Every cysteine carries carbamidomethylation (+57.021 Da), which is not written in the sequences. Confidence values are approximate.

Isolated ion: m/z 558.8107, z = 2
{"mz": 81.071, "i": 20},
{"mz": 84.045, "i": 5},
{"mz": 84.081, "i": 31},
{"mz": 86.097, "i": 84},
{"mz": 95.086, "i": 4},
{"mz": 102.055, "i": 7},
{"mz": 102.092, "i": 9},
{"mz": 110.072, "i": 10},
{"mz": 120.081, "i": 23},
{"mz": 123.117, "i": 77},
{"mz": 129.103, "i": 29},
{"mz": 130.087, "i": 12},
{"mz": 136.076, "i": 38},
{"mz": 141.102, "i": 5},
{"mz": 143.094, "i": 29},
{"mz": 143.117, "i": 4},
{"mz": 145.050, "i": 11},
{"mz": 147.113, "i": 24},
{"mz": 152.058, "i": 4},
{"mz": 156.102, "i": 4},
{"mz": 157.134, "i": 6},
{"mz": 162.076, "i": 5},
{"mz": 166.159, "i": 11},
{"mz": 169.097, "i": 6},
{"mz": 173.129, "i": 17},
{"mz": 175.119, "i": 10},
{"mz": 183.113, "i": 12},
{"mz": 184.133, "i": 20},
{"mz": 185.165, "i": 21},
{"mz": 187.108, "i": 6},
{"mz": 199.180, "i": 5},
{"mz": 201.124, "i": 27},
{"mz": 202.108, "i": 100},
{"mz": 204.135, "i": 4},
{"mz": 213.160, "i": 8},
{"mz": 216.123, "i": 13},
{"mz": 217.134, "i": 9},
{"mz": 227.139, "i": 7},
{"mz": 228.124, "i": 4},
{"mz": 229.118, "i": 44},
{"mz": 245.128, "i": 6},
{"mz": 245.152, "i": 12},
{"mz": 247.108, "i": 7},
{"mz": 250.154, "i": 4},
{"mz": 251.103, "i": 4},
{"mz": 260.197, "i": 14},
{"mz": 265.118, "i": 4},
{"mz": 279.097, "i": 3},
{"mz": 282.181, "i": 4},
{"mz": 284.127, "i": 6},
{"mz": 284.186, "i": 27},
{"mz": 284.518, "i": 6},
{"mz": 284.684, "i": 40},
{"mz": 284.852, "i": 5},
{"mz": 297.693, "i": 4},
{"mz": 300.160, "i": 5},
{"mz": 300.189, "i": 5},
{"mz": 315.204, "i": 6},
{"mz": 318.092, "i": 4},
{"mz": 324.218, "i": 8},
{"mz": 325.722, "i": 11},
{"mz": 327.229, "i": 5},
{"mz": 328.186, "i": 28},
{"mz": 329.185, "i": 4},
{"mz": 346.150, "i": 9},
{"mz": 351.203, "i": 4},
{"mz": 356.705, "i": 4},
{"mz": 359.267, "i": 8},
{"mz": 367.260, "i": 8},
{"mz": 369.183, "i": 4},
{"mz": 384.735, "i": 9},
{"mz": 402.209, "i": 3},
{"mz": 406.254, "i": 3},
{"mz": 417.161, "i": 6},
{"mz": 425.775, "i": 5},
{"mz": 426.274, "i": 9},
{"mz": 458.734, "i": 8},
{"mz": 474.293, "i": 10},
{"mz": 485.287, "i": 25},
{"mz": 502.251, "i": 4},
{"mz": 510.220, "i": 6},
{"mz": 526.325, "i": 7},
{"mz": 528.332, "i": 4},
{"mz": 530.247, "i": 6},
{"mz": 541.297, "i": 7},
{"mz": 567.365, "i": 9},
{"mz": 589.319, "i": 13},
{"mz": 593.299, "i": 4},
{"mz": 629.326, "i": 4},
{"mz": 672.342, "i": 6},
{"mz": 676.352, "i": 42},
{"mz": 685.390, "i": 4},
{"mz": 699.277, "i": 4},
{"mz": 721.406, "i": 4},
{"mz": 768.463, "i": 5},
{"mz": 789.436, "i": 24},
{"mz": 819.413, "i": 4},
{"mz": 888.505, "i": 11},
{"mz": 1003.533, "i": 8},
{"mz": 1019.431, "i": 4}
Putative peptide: LDVISN(+0.98)DVLK (prob. 99%)
Chemical formula: C49H85N11O18
Bond coverage: 9 of 9
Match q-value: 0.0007
Protein: fructose-bisphosphatase (FBP, D8LLS2)
Location: 129-138
Taxon: Ectocarpus siliculosus
Precursor neutral mass: 1115.607 Da
Order not fixed by the main ion series: none
Matched peaks:
147.113 → y1
260.197 → y2
359.267 → y3
474.293 → y4
589.319 → y5
676.352 → y6
789.436 → y7
888.505 → y8
1003.533 → y9
229.118 → b2
328.186 → b3
129.103 → y1-H2O
130.087 → y1-NH3
201.124 → a2
300.189 → a3
318.092 → internal-SN(+0.98)D
417.161 → internal-SN(+0.98)DV
84.081 → immonium K-NH3
86.097 → immonium L/I

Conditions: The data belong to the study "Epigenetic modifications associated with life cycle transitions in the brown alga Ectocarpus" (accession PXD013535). The specimen is from Ectocarpus siliculosus. Conditions of this sample: strain: Ec32; material: histones from isolated nuclei; extract: acid-extracted histones, SDS-PAGE gel band, protease digest. Protein cleavage by trypsin. Fragment spectra were generated by HCD and measured on Q Exactive HF-X.